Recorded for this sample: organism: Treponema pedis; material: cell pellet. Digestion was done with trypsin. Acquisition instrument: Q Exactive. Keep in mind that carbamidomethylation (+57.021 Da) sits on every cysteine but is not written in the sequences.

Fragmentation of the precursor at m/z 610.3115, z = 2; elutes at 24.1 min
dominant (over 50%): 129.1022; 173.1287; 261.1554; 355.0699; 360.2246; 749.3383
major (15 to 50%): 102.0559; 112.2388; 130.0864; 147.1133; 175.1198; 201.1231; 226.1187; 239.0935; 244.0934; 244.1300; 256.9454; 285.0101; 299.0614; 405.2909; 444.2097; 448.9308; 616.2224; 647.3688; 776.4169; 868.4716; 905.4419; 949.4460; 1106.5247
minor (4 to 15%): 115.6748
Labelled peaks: 102.06: imm E, 129.10: y1-H2O, 130.09: y1-NH3, 147.11: y1, 173.13: a2, 201.12: b2, 244.09: int(NE), 244.13: y2-NH3, 261.16: y2, 360.22: y3, 444.21: b4, 647.37: y6, 776.42: y7, 905.44: y8, 1106.52: y10
Putative peptide: ISNEESSIVNK
Probability correct: 0.99
Formula: C50H86N14O21 | Error: -0.6 ppm | Bonds covered: 8 of 10 | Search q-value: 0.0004 | Observed mass: 1218.608 Da